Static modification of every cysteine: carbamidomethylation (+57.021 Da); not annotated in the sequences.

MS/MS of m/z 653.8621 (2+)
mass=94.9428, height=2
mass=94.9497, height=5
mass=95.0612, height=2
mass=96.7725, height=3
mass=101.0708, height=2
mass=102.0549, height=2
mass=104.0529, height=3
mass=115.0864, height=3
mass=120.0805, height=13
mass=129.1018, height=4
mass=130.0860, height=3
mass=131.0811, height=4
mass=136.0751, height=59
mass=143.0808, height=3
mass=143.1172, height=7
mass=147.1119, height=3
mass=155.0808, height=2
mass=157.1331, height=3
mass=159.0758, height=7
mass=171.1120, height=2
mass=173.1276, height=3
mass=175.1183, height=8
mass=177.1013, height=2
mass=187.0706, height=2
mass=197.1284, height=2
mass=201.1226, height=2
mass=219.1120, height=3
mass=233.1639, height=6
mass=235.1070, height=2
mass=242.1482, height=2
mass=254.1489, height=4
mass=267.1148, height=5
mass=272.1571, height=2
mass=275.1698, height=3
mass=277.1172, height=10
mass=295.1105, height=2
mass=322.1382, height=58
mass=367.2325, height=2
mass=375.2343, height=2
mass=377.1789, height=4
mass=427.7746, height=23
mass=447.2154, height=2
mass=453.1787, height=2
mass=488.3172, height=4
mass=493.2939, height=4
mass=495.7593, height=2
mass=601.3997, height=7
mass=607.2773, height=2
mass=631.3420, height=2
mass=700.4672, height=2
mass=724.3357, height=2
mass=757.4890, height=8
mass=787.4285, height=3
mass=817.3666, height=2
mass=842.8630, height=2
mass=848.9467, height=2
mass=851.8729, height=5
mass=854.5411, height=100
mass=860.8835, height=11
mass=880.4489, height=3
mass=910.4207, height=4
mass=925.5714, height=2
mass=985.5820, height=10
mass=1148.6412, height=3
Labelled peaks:
175.1183 y1 +R
375.2343 y3 +TV
488.3172 y4 +L
601.3997 y5 +L
700.4672 y6 +V
757.4890 y7 +G
854.5411 y8 +P
427.7746 y8++
985.5820 y9 +M
493.2939 y9++
1148.6412 y10 +Y
159.0758 b2 +SA
322.1382 b3 +Y
453.1787 b4 +M
131.0811 a2
155.0808 int. PG
173.1276 int. TV-CO
201.1226 int. TV
235.1070 int. AY
254.1489 int. PGV
267.1148 int. YM-CO
295.1105 int. YM
367.2325 int. PGVL
104.0529 Imm-M
136.0751 Imm-Y
What it could be:
  SAYMPGVLLTVR [99%]
Mods: none
Formula: C59H99N15O16S
Calculated monoisotopic mass: 1305.7115 Da
Precursor mass error: -1.4 ppm
Explained intensity: 70%
Cleavages seen: 9 of 11
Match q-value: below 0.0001
Measured neutral mass: 1305.710 Da

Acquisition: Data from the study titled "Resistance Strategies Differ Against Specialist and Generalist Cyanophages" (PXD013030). Conditions of this sample: organism: Synechococcus; treatment: cyanophage infection. Proteins were digested with trypsin. How were the spectra acquired? On Q Exactive, using HCD.